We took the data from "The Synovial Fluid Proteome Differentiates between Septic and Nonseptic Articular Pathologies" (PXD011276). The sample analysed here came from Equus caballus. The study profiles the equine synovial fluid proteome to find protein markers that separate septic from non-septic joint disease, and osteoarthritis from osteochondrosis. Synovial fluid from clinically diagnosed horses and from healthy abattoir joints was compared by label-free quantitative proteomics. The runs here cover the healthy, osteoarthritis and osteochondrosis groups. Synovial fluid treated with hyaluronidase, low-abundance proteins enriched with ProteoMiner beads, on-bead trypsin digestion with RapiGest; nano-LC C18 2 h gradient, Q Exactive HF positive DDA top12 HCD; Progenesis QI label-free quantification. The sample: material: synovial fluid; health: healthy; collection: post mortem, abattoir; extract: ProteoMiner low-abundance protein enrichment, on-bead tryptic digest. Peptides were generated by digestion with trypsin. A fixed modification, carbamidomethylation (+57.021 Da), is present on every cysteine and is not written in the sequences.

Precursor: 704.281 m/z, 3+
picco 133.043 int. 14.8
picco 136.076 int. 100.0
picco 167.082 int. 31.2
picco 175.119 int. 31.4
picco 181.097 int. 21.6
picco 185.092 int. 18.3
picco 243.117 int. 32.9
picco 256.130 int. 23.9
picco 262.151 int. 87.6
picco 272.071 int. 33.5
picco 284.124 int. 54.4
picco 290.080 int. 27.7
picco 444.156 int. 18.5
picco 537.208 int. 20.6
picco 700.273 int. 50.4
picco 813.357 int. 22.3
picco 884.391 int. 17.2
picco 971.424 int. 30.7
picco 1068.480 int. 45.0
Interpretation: ECYCPADFPSALYCDSR (confident, 99%)
PTMs: only the fixed ones
Formula: C89H127N23O31S3
Theoretical neutral mass: 2109.8230 Da
Organism: Equus caballus
Measured neutral mass: 2109.821 Da
Assignments:
m/z 133.043: C(cam) immonium
m/z 136.076: Y immonium
m/z 167.082: int PS-18
m/z 175.119: y1
m/z 185.092: int PS
m/z 256.130: int PSA
m/z 262.151: y2
m/z 272.071: b2-18
m/z 284.124: int PAD
m/z 290.080: b2
m/z 444.156: int CPAD
m/z 537.208: y4
m/z 700.273: y5
m/z 813.357: y6
m/z 884.391: y7
m/z 971.424: y8
m/z 1068.480: y9